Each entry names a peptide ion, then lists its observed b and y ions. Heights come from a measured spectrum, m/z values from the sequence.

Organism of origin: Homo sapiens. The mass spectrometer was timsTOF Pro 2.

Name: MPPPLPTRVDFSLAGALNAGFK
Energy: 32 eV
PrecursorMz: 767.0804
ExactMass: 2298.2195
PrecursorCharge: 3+
mz_values: [229.101, 326.153, 351.203, 536.283, 536.290, 655.841, 720.404, 726.389, 761.908, 777.425, 848.462, 882.476, 882.479, 939.501, 987.544, 989.560, 1003.530, 1036.070, 1048.579, 1084.597, 1195.647]
intensity_values: [165, 488, 421, 300, 173, 849, 210, 451, 218, 300, 571, 563, 473, 443, 458, 999, 481, 879, 503, 383, 466]
ion: ["b2", "b3", "y3", "y5", "b5", "y13²⁺", "y7", "b13²⁺", "b14²⁺", "y8", "y9", "y17²⁺", "b17²⁺", "b18²⁺", "y19²⁺", "b9", "b20²⁺", "y20²⁺", "y11", "y21²⁺", "y12"]

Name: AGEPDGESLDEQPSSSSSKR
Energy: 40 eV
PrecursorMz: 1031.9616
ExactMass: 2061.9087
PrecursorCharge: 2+
mz_values: [564.310, 651.342, 738.374, 835.427, 963.485, 971.395, 1100.438, 1320.639, 1407.671]
intensity_values: [620, 545, 711, 999, 681, 333, 984, 620, 939]
ion: ["y5", "y6", "y7", "y8", "y9", "b10", "b11", "y12", "y13"]

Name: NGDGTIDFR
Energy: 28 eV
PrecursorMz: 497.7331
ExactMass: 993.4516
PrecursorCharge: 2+
mz_values: [287.099, 322.187, 437.214, 550.298, 558.252, 651.346, 673.279, 708.367, 823.394, 880.416]
intensity_values: [79, 758, 907, 999, 64, 669, 192, 760, 578, 528]
ion: ["b3", "y2", "y3", "y4", "b6", "y5", "b7", "y6", "y7", "y8"]

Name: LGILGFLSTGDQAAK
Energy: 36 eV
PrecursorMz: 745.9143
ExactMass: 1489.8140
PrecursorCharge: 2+
mz_values: [284.197, 289.187, 397.281, 417.246, 454.302, 532.273, 589.294, 601.371, 690.342, 714.455, 777.374, 801.487, 890.458, 1037.526, 1074.583, 1094.548, 1207.632, 1320.716]
intensity_values: [923, 459, 446, 189, 295, 289, 559, 540, 295, 371, 892, 239, 999, 352, 63, 628, 69, 264]
ion: ["b3", "y3", "b4", "y4", "b5", "y5", "y6", "b6", "y7", "b7", "y8", "b8", "y9", "y10", "b11", "y11", "y12", "y13"]

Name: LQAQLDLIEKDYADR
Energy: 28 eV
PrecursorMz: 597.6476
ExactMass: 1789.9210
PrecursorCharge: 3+
mz_values: [242.150, 313.187, 384.188, 441.246, 448.709, 505.251, 524.246, 554.330, 561.793, 619.307, 639.273, 669.357, 675.849, 739.878, 767.368, 775.396, 782.441, 839.426, 895.525, 896.411, 1009.495, 1122.579, 1350.690]
intensity_values: [115, 126, 137, 83, 195, 238, 77, 29, 195, 172, 126, 149, 329, 318, 186, 999, 146, 481, 80, 132, 31, 135, 66]
ion: ["b2", "b3", "y6²⁺", "b4", "y7²⁺", "y8²⁺", "y4", "b5", "y9²⁺", "y10²⁺", "y5", "b6", "y11²⁺", "y12²⁺", "y6", "y13²⁺", "b7", "y14²⁺", "b8", "y7", "y8", "y9", "y11"]

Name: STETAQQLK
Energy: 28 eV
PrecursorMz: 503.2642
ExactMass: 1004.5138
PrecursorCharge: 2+
mz_values: [260.197, 388.255, 419.177, 490.214, 516.314, 587.351, 688.399, 817.441, 859.416, 918.489]
intensity_values: [315, 511, 346, 488, 346, 480, 999, 834, 464, 496]
ion: ["y2", "y3", "b4", "b5", "y4", "y5", "y6", "y7", "b8", "y8"]

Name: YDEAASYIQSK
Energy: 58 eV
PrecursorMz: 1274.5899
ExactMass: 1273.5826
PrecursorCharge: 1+
mz_values: [279.098, 362.203, 408.140, 475.287, 479.177, 550.214, 637.246, 638.351, 725.383, 796.420, 800.310, 867.457, 913.394, 996.500, 1041.452, 1128.484]
intensity_values: [366, 670, 536, 950, 767, 865, 280, 999, 548, 914, 573, 621, 585, 390, 146, 268]
ion: ["b2", "y3", "b3", "y4", "b4", "b5", "b6", "y5", "y6", "y7", "b7", "y8", "b8", "y9", "b9", "b10"]

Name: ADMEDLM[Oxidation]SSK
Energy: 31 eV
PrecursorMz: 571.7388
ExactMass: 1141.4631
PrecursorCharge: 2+
mz_values: [234.145, 321.177, 562.181, 581.296, 696.323, 825.366, 956.406]
intensity_values: [532, 651, 550, 449, 999, 861, 257]
ion: ["y2", "y3", "b5", "y5", "y6", "y7", "y8"]

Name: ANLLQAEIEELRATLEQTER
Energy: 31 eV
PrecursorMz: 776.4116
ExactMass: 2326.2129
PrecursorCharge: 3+
mz_values: [299.171, 412.255, 474.243, 540.314, 552.294, 611.351, 690.878, 726.396, 737.878, 740.394, 775.394, 776.920, 794.420, 833.462, 858.942, 894.460, 958.490, 982.520, 1015.032, 1071.574, 1128.595, 1216.664]
intensity_values: [525, 353, 464, 696, 928, 504, 686, 737, 616, 686, 444, 999, 272, 242, 737, 939, 575, 313, 373, 626, 363, 101]
ion: ["b3", "b4", "y8²⁺", "b5", "y9²⁺", "b6", "b12²⁺", "b13²⁺", "y12²⁺", "b7", "y6", "b14²⁺", "y13²⁺", "b15²⁺", "y14²⁺", "y15²⁺", "y16²⁺", "b9", "y17²⁺", "y18²⁺", "y19²⁺", "y10"]

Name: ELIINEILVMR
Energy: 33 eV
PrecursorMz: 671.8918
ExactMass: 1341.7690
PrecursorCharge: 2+
mz_values: [243.134, 306.159, 356.218, 405.228, 518.312, 583.345, 631.396, 712.388, 760.439, 825.472, 874.482, 987.566, 1100.650, 1168.665]
intensity_values: [410, 342, 561, 410, 410, 588, 253, 356, 493, 376, 999, 622, 431, 233]
ion: ["b2", "y2", "b3", "y3", "y4", "b5", "y5", "b6", "y6", "b7", "y7", "y8", "y9", "b10"]

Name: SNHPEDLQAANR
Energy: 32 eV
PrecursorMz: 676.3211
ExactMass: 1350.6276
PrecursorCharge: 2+
mz_values: [339.141, 436.194, 559.295, 565.237, 672.379, 680.263, 787.406, 793.348, 916.448, 1013.501]
intensity_values: [191, 454, 409, 618, 899, 654, 481, 463, 390, 999]
ion: ["b3", "b4", "y5", "b5", "y6", "b6", "y7", "b7", "y8", "y9"]

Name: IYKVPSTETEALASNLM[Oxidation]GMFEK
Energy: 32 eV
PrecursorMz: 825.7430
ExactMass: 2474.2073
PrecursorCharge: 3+
mz_values: [277.155, 405.250, 423.224, 504.318, 536.744, 554.264, 572.262, 574.795, 601.371, 610.314, 611.286, 628.804, 664.323, 666.856, 702.374, 745.891, 758.321, 779.368, 789.451, 802.912, 843.889, 859.454, 871.405, 918.493, 932.972, 985.448, 986.456, 1019.541, 1027.003, 1035.990, 1072.480, 1100.037, 1100.537, 1143.517, 1148.583, 1165.058, 1219.620, 1256.601, 1327.638, 1332.705, 1403.742]
intensity_values: [607, 96, 631, 567, 536, 328, 96, 464, 184, 759, 431, 352, 559, 999, 607, 384, 623, 368, 639, 823, 519, 671, 312, 352, 456, 232, 543, 424, 512, 280, 431, 655, 408, 759, 512, 408, 551, 480, 312, 296, 288]
ion: ["b2", "b3", "y3", "b4", "y9²⁺", "y4", "y10²⁺", "b10²⁺", "b5", "b11²⁺", "y5", "y11²⁺", "y12²⁺", "b12²⁺", "b13²⁺", "b14²⁺", "y6", "y14²⁺", "b7", "b15²⁺", "y15²⁺", "b16²⁺", "y7", "b8", "b17²⁺", "y8", "y18²⁺", "b9", "b19²⁺", "y19²⁺", "y9", "y20²⁺", "b20²⁺", "y10", "b10", "b21²⁺", "b11", "y11", "y12", "b12", "b13"]

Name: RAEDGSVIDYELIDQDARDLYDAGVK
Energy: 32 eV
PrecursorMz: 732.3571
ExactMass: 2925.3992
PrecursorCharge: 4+
mz_values: [265.122, 357.188, 374.240, 414.714, 472.215, 472.228, 489.267, 529.237, 553.759, 554.293, 611.807, 616.269, 618.281, 652.330, 674.823, 675.836, 715.337, 733.350, 765.414, 789.892, 828.421, 846.434, 910.955, 943.448, 992.487, 1050.000, 1081.503, 1106.511, 1106.542, 1107.579, 1235.554, 1348.638]
intensity_values: [277, 86, 240, 222, 240, 342, 123, 267, 229, 349, 205, 476, 476, 171, 103, 376, 370, 547, 79, 999, 363, 544, 175, 209, 407, 202, 137, 79, 335, 294, 41, 171]
ion: ["b5²⁺", "b3", "y4", "b8²⁺", "b4", "b9²⁺", "y5", "b5", "b10²⁺", "y10²⁺", "y11²⁺", "b6", "b11²⁺", "y6", "b12²⁺", "y12²⁺", "b7", "y13²⁺", "y7", "y14²⁺", "b8", "y15²⁺", "y16²⁺", "b9", "y17²⁺", "y18²⁺", "b19²⁺", "b10", "y19²⁺", "y10", "b11", "b12"]

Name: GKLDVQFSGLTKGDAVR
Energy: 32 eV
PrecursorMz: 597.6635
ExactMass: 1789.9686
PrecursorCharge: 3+
mz_values: [299.208, 323.188, 345.224, 394.719, 414.235, 460.251, 502.280, 513.303, 517.273, 575.814, 639.844, 641.362, 645.368, 689.378, 723.883, 746.416, 746.891, 788.430, 803.433, 808.936, 859.500, 875.462, 916.521, 932.484, 1003.553, 1045.568, 1146.615, 1150.621, 1278.680]
intensity_values: [291, 40, 275, 190, 340, 352, 449, 307, 320, 166, 138, 255, 409, 263, 263, 518, 999, 40, 683, 392, 267, 190, 89, 101, 315, 247, 40, 40, 40]
ion: ["b3", "y6²⁺", "y3", "b7²⁺", "b4", "y4", "y10²⁺", "b5", "y5", "y11²⁺", "y12²⁺", "b6", "y6", "y13²⁺", "b14²⁺", "y7", "y14²⁺", "b7", "y15²⁺", "b16²⁺", "y8", "b8", "y9", "b9", "y10", "b10", "b11", "y11", "y12"]